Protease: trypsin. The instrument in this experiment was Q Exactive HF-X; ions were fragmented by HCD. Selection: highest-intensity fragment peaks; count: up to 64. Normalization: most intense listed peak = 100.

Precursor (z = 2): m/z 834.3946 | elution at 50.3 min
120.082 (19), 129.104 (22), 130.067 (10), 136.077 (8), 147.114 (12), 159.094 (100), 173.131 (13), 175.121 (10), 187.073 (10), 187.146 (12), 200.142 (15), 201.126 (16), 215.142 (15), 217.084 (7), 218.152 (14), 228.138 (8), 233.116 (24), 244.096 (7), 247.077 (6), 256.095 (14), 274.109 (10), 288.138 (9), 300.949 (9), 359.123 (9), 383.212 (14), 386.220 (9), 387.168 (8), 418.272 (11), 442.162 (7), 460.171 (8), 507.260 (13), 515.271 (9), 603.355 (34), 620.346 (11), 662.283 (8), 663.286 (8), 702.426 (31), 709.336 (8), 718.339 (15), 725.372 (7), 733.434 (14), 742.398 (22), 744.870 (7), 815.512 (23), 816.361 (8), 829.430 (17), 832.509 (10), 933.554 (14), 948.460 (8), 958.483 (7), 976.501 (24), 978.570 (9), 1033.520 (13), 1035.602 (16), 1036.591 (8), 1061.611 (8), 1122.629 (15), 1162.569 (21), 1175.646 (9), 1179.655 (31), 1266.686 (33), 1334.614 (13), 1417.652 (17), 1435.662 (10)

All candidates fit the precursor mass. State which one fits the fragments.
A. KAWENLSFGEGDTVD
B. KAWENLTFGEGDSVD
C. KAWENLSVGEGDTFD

Candidate A, KAWENLSFGEGDTVD. In terms of matched b and y ions, the counts are 12 for A, 7 for B and 5 for C.

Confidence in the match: 99%
Identified fragments: y2 233.116, b2 200.142, b3 386.220, b4 515.271, b6 742.398, b7 829.430, b8 976.501, b9 1033.520, b10 1162.569, b12 1334.614, b13 1435.662, b13++ 718.339, b6-NH3 725.372, b8-H2O 958.483, b13-H2O 1417.652, b13-H2O++ 709.336, GEG internal 244.096, GDT-H2O internal 256.095, GDT internal 274.109, GEGD internal 359.123, AWE internal 387.168, imm F 120.082, imm W 159.094